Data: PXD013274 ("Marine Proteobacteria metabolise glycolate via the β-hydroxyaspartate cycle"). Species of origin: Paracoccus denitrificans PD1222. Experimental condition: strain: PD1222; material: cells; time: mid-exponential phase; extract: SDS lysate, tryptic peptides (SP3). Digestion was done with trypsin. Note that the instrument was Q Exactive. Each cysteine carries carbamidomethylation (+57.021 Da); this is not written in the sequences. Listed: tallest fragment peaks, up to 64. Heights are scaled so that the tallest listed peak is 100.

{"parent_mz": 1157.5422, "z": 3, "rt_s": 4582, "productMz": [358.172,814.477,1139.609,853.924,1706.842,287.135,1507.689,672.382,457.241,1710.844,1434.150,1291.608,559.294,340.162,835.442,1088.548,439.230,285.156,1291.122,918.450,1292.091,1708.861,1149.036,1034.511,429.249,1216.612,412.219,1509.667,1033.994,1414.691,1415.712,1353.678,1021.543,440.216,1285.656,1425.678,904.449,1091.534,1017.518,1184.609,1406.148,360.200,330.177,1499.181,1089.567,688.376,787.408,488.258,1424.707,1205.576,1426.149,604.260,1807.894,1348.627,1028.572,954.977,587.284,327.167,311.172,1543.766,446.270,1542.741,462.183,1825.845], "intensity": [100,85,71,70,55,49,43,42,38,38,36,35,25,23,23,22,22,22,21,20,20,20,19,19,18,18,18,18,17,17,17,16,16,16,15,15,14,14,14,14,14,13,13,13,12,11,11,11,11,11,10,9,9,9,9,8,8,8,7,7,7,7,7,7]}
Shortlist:
1) TANAVFGNDGNLDDSATTPGQAHQAVMDLAQANR - 0.99
PTMs: none | Intensity explained: 59% | Backbone bonds with an ion: 23 of 33 | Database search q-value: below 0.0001
Annotation: y3 360.200 | y4 488.258 | y5 559.294 | y6 672.382 | y7 787.408 | y8 918.450 | y9 1017.518 | y10 1088.548 | y11 1216.612 | y12 1353.678 | y13 1424.707 | y16 1706.842 | y16++ 853.924 | y17 1807.894 | y17++ 904.449 | y18++ 954.977 | y21++ 1091.534 | y22++ 1149.036 | y23++ 1205.576 | y25++ 1291.122 | y26++ 1348.627 | y28++ 1434.150 | y29++ 1507.689 | b3 287.135 | b4 358.172 | b5 457.241 | y29-NH3++ 1499.181 | b4-H2O 340.162 | b5-H2O 439.230 | b5-NH3 440.216 | b6-NH3 587.284 | a4 330.177 | a5 429.249 | int(NAV) 285.156